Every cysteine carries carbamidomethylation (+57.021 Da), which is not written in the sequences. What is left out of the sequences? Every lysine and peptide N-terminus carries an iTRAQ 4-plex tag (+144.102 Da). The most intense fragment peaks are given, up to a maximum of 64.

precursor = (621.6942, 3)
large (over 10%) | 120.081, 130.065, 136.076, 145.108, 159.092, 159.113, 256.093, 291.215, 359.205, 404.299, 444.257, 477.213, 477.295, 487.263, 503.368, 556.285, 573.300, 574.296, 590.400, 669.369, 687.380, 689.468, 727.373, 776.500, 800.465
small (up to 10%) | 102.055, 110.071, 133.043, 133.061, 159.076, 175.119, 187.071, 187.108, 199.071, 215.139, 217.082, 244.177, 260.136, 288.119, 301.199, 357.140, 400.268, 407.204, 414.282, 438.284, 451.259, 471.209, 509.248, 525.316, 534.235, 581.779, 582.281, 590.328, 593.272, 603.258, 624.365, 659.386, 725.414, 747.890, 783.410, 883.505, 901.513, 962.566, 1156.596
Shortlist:
1. VDQSILTGESVSVIK (confidence 99%)
Modifications: only the fixed ones | Elemental formula: C76[13C]6H143N19[15N]2O27 | Monoisotopic mass: 1862.0604 Da | Explained intensity: 66% | Measured neutral mass: 1862.061 Da | Residues whose order the peaks leave open: G8-E9
Annotation: 102.055 [immonium E] | 145.108 [cleaved tag] | 159.076 [TG internal] | 159.113 [SV-CO internal] | 187.071 [GE internal] | 187.108 [SV internal] | 199.071 [ES-H2O internal] | 215.139 [LT internal] | 217.082 [ES internal] | 244.177 [b1] | 288.119 [TGE internal] | 291.215 [y1] | 359.205 [b2] | 404.299 [y2] | 487.263 [b3] | 503.368 [y3] | 556.285 [b4-H2O] | 574.296 [b4] | 590.400 [y4] | 659.386 [a5] | 669.369 [b5-H2O] | 687.380 [b5] | 689.468 [y5] | 776.500 [y6] | 800.465 [b6] | 883.505 [b7-H2O] | 901.513 [b7] | 962.566 [y8] | 1156.596 [b10-H2O]

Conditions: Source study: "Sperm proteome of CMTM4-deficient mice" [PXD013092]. The sample analysed here came from Mus musculus. Sample details: material: sperm; itraq mix: Cmtm4 knockout and wild type. Proteolytic enzyme: trypsin. Source instrument: Q Exactive.